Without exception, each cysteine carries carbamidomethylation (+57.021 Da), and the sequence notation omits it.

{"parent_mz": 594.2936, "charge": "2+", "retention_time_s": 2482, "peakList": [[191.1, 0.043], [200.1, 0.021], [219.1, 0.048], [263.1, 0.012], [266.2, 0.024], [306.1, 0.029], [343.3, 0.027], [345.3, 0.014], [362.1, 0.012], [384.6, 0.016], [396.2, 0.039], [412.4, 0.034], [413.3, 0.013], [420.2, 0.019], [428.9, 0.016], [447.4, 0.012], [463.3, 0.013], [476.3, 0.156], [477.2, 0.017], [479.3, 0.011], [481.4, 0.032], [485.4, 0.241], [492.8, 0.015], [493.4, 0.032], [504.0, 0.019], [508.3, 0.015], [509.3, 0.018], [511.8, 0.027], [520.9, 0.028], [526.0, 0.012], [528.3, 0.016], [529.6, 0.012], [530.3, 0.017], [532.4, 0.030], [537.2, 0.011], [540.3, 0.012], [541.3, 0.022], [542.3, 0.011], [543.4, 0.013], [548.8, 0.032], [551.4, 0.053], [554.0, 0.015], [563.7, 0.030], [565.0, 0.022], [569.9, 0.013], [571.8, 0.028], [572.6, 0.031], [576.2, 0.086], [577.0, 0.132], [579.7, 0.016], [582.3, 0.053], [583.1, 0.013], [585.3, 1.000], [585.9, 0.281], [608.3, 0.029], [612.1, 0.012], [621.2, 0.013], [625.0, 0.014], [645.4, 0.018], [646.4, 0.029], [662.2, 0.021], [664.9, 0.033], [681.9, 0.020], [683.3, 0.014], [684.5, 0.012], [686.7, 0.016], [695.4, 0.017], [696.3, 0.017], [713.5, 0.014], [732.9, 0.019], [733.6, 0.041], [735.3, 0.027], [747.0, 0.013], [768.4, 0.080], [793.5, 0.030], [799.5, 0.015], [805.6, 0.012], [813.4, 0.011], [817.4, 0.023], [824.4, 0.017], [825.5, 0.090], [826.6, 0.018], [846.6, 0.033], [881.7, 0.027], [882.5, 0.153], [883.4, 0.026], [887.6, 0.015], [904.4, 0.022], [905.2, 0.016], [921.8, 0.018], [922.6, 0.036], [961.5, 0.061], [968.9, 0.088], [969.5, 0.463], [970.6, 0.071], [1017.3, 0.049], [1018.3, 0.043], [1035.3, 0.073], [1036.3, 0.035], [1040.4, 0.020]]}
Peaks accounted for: y2 +IK[Label:13C(6)] = 266.2, y4 +NL = 493.4, y5 +D = 608.3, y6 +C = 768.4, y7 +G = 825.5, y8 +G = 882.5, y9 +S = 969.5, y9++ = 485.4, y10++ +A = 520.9, b2 +FA = 219.1, b3 +S = 306.1, b9 = 922.6, b9-H2O = 904.4, a2 = 191.1, y4-NH3 or y9-H2O++ = 476.3, p-H2O++ = 585.3, y7 iso1 = 826.6, y8 iso1 = 883.4, b9-H2O iso1 = 905.2, y9 iso1 = 970.6
Best candidate: FASGGCDNLIK[Label:13C(6)] [0.99]
Calculated mass: 1186.5748 Da
Backbone bonds with an ion: 8 of 10
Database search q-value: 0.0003
Protein's organism: Mus musculus

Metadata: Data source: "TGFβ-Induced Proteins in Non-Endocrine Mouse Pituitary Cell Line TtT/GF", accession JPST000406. The sample was taken from Mus musculus. Sample details: strain: TtT/GF; material: cultured cells; silac mix: vehicle (light) and TGFβ (heavy); fraction: fraction 12. Cleaved with trypsin. Instrument for these spectra: LTQ Orbitrap. Fragments were measured at unit resolution, so match them within 0.5 m/z.